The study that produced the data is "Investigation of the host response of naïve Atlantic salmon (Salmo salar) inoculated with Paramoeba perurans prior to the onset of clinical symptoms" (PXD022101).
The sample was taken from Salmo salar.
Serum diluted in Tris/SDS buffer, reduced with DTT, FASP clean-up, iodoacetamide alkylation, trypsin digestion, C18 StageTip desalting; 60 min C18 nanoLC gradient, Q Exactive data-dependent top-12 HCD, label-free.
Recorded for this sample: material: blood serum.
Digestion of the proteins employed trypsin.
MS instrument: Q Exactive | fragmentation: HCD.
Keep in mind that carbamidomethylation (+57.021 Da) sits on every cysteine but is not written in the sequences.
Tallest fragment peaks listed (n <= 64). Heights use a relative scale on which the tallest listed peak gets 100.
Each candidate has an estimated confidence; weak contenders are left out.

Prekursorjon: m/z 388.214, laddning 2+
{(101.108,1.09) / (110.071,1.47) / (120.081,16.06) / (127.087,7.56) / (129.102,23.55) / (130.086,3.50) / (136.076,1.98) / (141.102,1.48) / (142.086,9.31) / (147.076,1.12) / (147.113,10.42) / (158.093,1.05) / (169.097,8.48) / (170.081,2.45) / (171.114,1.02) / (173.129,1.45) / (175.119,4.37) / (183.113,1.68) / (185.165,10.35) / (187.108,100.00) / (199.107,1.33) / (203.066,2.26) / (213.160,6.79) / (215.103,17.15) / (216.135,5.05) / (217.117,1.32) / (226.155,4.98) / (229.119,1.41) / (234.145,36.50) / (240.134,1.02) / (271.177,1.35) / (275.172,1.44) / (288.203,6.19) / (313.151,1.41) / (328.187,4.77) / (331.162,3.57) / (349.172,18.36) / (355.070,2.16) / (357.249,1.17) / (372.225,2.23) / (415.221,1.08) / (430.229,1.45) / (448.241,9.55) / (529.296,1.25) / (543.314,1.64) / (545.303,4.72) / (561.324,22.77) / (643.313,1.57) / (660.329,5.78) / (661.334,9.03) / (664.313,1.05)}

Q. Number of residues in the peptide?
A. Its length is 7 residues.

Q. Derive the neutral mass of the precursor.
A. In daltons, 774.413, from (m/z − 1.00728) × 2.

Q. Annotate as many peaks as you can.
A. y1 +K (147.113) | y2 +S (234.145) | y3 +D (349.172) | y4 +V (448.241) | y5 +L (561.324) | b2 +DV (215.103) | b3 +L (328.187) | y1-18 (129.102) | y1-17 (130.086) | y2-18 (216.135) | y2-17 (217.117) | y3-18 (331.162) | y4-18 (430.229) | y5-18 (543.314) | a2 (187.108) | int VL-28 (185.165) | int DS (203.066) | int VL (213.160) | int LVDS (415.221) | imm. K (101.108)

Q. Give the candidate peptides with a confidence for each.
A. DVLVDSK
Match probability: 99%

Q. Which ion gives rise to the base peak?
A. You are looking at a2 at m/z 187.108, which corresponds to the first 2 residues (DV), charge 1+, minus CO.

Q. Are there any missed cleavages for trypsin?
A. No site was missed.